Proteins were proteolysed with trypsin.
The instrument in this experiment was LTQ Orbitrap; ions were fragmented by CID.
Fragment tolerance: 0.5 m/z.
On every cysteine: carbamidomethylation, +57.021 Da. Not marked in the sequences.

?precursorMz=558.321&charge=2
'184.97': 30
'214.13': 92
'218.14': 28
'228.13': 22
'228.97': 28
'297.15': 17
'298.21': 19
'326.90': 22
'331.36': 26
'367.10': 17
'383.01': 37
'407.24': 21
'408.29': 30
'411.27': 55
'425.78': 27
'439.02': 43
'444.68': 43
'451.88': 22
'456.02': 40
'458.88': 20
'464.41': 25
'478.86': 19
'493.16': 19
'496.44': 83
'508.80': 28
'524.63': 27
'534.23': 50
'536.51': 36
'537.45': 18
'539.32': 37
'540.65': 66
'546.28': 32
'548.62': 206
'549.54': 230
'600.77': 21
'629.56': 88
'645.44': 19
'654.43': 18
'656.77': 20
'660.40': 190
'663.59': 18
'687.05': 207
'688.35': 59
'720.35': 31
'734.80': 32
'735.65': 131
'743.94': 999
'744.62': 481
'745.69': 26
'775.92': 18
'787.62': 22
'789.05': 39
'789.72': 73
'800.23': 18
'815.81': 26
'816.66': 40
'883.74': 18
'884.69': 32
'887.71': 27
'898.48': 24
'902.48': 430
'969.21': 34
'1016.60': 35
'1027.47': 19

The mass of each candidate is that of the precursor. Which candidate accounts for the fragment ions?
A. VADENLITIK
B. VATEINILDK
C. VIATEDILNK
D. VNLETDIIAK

Candidate D, VNLETDIIAK. Looking at matched b and y ions, we get 3 for A, 3 for B, 5 for C and 14 for D.

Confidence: 99%
Annotated peaks: {"902.48": "y(8)+", "549.54": "precursor-H2O++", "660.40": "y(6)+", "214.13": "b(2)+", "539.32": "b(5)-H2O+", "1016.60": "y(9)+", "508.80": "y(9)++", "218.14": "y(2)+", "331.36": "y(3)+", "898.48": "b(8)+", "451.88": "y(8)++"}